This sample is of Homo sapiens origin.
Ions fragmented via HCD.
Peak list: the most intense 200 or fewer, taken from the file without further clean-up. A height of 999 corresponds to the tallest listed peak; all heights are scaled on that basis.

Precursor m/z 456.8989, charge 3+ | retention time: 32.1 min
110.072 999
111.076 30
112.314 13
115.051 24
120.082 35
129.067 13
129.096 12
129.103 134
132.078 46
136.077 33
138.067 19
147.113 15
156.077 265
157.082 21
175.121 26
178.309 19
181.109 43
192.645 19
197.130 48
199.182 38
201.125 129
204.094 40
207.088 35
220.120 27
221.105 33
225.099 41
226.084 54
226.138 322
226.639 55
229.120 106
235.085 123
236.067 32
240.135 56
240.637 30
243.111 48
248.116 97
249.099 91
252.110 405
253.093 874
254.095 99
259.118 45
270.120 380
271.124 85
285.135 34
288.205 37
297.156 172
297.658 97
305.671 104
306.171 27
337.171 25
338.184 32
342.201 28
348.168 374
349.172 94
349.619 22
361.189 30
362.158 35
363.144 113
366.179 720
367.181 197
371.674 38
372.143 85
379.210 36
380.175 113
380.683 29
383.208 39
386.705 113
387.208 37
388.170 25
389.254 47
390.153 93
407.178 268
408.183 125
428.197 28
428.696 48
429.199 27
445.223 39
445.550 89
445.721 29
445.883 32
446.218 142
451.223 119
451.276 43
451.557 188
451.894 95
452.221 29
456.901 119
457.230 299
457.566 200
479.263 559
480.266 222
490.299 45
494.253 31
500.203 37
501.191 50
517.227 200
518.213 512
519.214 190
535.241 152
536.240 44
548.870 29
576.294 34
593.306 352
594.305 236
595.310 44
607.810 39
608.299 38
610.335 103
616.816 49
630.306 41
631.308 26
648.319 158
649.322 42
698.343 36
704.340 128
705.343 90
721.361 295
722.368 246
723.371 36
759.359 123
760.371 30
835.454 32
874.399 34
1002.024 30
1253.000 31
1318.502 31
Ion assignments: 156.077 y1 +H | 270.120 y2 +N | 407.178 y3 +H | 204.094 y3²⁺ | 535.241 y4 +Q | 648.319 y5 +L | 253.093 b2 +HD | 366.179 b3 +L | 479.263 b4 +I | 240.135 b4²⁺ | 593.306 b5 +N | 297.156 b5²⁺ | 721.361 b6 +Q | 361.189 b6²⁺ | 138.067 y1-H2O | 252.110 y2-H2O | 390.153 y3-NH3 | 517.227 y4-H2O | 518.213 y4-NH3 | 759.359 y6-NH3 | 235.085 b2-H2O | 348.168 b3-H2O | 704.340 b6-NH3 | 225.099 a2 | 338.184 a3 | 451.223 precursor-NH3³⁺ | 456.901 precursor³⁺ | 201.125 int(DL-CO) | 229.120 int(DL) | 243.111 int(NQ) | 342.201 int(DLI) | 379.210 int(LQH) | 110.072 imm. H | 111.076 imm. H 13C | 157.082 y1 13C | 240.637 b4²⁺ 13C | 254.095 b2 13C | 271.124 y2 13C | 297.658 b5²⁺ 13C | 349.172 b3-H2O 13C | 367.181 b3 13C | 408.183 y3 13C | 451.557 precursor-NH3³⁺ 13C | 451.894 precursor-NH3³⁺ 13C2 | 480.266 b4 13C | 519.214 y4-NH3 13C | 536.240 y4 13C | 594.305 b5 13C | 595.310 b5 13C2 | 649.322 y5 13C | 705.343 b6-NH3 13C | 722.368 b6 13C | 723.371 b6 13C2
Matches:
1. HDLINQLQHNH [99%]
Mods: none; Chemical formula: C58H89N21O18; Calculated mass: 1367.6694 Da; Share of listed intensity explained: 72%; Backbone bonds with an ion: 9 of 10; Source protein: Ubiquitin carboxyl-terminal hydrolase 9X (USP9X, Q93008); Precursor neutral mass: 1367.675 Da